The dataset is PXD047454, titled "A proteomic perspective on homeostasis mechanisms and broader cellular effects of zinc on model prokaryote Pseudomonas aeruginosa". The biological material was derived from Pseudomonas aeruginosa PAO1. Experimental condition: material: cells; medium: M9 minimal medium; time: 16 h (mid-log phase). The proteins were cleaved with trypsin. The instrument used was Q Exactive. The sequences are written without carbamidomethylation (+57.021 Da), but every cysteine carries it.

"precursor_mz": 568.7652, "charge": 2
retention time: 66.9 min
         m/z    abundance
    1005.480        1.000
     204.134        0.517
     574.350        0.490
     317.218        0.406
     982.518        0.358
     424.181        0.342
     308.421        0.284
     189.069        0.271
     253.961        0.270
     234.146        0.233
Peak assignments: b2 at 189.07, y2 at 204.13, y3 at 317.22, y6 at 574.35, y11 at 1005.48
Call: MGDGSDGSLLGK - 90%
PTMs: none | Elemental formula: C45H77N13O19S | Explained intensity: 64% | Bond coverage: 5 of 11 | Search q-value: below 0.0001 | Protein's organism: Pseudomonas aeruginosa | Residues the ladder does not order: D3-D6, G7-L9, G11-K12